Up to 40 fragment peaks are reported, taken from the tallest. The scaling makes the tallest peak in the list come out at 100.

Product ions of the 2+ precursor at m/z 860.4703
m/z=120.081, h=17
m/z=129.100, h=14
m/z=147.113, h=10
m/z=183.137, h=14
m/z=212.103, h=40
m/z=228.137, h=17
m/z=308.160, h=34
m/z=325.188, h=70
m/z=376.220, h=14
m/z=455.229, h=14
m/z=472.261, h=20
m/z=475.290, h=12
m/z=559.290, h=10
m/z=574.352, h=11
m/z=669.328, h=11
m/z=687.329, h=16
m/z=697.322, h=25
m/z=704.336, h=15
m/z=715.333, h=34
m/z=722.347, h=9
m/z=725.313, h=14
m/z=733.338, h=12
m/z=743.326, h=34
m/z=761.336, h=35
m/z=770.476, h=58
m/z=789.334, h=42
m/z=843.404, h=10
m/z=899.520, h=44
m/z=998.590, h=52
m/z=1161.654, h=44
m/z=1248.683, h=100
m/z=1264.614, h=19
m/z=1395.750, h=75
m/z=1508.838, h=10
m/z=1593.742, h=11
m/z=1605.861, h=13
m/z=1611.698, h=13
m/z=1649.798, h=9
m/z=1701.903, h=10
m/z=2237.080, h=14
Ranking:
1) NPLFSYVEPVVVASAK (confidence 99%)
PTMs: none
Formula: C81H126N18O23
Calculated mass: 1718.9243 Da
Mass error: +1.0 ppm
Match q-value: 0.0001
Precursor neutral mass: 1718.926 Da
Order not shown by the fragments: N1-P2, P9-V10, A13-A15
Matched peaks:
immonium F	120.081
y1	147.113
b2	212.103
b3-17	308.160
b3	325.188
y4	376.220
b4-17	455.229
b4	472.261
y5	475.290
b5	559.290
y6	574.352
b6-18	704.336
b6	722.347
y8	770.476
y9	899.520
y10	998.590
y11	1161.654
y12	1248.683
y13	1395.750
y14	1508.838

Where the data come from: The digestion used trypsin.